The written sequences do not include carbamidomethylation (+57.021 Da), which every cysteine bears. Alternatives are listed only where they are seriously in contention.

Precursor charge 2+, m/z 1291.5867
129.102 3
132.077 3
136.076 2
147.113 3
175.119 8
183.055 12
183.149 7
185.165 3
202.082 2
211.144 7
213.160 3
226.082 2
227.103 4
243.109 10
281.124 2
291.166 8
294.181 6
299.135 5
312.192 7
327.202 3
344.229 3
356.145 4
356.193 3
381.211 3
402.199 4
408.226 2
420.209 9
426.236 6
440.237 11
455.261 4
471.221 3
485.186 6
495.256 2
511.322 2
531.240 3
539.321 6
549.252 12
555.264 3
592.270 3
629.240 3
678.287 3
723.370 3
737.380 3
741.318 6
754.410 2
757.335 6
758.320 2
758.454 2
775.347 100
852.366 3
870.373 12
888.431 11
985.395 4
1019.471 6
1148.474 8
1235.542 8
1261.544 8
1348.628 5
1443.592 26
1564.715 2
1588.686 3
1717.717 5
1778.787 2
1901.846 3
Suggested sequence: NSPLTNIM(+15.99)MSELSEMIPEEEGSK - uncertain; alternatively NSPLTNIMM(+15.99)SELSEMIPEEEGSK - uncertain
These differ only in where the modification sits.
Peak assignments, assuming the first: 129.102 is y1-H2O, 147.113 is y1, 183.149 is int. PL-CO, 202.082 is b2, 211.144 is int. PL, 227.103 is int. PE, 281.124 is b3-H2O, 291.166 is y3, 294.181 is int. PLT-H2O, 299.135 is b3, 312.192 is int. PLT, 356.145 is int. PEE, 402.199 is y4-H2O, 420.209 is y4, 426.236 is int. PLTN, 485.186 is int. PEEE, 495.256 is b5-H2O, 531.240 is y5-H2O, 539.321 is int. PLTNI, 549.252 is y5, 629.240 is int. PEEEGS, 723.370 is b7-NH3, 757.335 is y7-H2O, 758.320 is y7-NH3, 775.347 is y7, 888.431 is y8, 1019.471 is y9, 1235.542 is y11, 1348.628 is y12, 1564.715 is y14, 1778.787 is y16-CH4SO

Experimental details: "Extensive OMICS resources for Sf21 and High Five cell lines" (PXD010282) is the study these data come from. Species in the dataset: Spodoptera frugiperda and Trichoplusia ni. Conditions of this sample: strain: Sf21; material: cells; extract: tryptic peptides, high pH reversed-phase prefractionated; method: MaxQuant Andromeda peak list, HCD FTMS. Proteins were proteolysed with trypsin. Note that fragments of known charge are reported as if singly charged.